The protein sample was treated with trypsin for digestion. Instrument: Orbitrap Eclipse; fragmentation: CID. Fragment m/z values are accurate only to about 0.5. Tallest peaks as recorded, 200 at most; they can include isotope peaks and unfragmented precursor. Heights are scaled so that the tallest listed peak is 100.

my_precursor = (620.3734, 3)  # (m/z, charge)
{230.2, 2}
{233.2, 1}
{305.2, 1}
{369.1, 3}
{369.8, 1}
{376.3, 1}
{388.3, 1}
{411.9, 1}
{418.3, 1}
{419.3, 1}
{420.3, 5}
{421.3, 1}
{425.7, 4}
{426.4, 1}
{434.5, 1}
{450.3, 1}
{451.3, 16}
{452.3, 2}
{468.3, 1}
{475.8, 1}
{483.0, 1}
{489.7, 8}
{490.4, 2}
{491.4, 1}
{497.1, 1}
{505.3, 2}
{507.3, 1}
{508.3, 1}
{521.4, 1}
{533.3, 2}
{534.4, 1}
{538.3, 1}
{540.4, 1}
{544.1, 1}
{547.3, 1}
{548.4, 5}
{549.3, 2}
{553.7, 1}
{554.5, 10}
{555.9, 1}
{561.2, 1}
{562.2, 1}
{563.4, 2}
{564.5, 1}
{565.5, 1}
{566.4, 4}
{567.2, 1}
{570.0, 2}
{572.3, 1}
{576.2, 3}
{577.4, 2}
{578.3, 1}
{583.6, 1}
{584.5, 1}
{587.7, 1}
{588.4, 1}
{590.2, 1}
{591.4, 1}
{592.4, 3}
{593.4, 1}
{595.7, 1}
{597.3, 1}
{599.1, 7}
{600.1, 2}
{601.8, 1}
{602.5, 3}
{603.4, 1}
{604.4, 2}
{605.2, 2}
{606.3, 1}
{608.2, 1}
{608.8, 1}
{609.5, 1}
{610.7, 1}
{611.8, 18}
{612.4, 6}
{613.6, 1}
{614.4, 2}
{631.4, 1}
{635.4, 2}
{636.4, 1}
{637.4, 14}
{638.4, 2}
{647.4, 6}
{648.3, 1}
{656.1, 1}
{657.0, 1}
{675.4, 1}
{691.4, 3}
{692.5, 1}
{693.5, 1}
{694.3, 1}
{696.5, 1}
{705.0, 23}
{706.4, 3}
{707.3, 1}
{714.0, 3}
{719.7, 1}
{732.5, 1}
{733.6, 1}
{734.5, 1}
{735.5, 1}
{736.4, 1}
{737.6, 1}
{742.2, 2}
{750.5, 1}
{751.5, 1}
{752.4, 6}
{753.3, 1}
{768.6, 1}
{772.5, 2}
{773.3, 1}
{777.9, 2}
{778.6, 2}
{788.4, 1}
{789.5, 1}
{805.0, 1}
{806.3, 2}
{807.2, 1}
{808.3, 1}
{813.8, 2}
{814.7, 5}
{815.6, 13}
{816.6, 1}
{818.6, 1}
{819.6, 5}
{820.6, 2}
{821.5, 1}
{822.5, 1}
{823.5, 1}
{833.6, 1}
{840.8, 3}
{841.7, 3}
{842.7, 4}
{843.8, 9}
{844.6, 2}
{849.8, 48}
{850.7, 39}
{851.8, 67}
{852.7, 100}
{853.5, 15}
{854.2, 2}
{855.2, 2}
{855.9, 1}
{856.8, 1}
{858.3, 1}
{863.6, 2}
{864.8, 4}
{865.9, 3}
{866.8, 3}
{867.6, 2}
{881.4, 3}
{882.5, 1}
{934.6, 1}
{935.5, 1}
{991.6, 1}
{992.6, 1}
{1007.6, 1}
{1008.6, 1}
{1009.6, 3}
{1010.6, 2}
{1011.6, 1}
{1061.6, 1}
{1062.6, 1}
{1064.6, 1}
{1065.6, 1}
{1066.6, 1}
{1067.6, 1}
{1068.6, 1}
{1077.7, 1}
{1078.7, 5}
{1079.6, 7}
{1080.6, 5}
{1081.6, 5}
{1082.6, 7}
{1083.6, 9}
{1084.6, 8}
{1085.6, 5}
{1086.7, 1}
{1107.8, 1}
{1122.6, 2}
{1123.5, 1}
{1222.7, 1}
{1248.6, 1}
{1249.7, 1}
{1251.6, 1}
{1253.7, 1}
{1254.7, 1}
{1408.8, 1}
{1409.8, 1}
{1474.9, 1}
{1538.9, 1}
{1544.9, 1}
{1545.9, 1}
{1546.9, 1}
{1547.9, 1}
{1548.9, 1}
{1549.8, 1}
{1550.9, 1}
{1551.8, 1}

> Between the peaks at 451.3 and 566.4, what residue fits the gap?
The difference is 115.1, which corresponds to aspartate (D), residue mass 115.0.

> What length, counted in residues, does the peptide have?
8 residues in total.

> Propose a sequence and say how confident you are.
(tmtpro)-K(tmtpro)LQEDADK(tmtpro)
Match probability: 99%

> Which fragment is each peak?
451.3,y1
566.4,y2
637.4,y3
752.4,y4
881.4,y5
1009.6,y6
1122.6,y7
489.7,b3^2
554.5,b4^2
611.8,b5^2
647.4,b6^2
705.0,b7^2
548.4,y2-18
452.3,y1 iso1
549.3,y2-18 iso1
567.2,y2 iso1
638.4,y3 iso1
753.3,y4 iso1
882.5,y5 iso1
1123.5,y7 iso1